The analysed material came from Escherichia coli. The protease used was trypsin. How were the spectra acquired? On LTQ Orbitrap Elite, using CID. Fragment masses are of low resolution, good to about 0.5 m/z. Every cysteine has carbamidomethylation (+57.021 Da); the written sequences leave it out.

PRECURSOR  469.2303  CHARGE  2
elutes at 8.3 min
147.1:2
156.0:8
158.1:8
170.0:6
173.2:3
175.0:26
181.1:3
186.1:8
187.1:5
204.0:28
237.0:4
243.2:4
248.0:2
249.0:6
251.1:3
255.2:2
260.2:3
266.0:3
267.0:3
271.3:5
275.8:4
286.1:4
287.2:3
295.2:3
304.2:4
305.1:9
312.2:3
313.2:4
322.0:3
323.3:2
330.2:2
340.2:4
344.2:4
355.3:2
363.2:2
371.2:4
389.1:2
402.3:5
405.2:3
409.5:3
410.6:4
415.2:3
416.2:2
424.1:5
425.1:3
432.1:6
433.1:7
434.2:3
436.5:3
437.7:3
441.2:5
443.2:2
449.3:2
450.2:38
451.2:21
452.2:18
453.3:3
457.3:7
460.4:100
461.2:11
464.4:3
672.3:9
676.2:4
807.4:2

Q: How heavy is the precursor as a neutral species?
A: 936.446 Da, calculated as (m/z − 1.00728) × 2.

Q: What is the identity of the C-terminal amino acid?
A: Histidine, symbol H.

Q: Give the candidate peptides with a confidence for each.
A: QHNTLTSH, 99%

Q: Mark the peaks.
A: p-H2O^2+ at 460.4; y6 at 672.3; y1 at 156.0; y4 at 457.3; y2 at 243.2; y3 at 344.2; b3-NH3 at 363.2

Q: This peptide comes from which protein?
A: Protein TsgA (tsgA, Q8X4S4), residues 386 to 393.

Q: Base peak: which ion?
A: You are looking at p-H2O^2+ at m/z 460.4, which corresponds to the whole peptide after loss of water.

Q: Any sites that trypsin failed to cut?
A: No missed cleavages.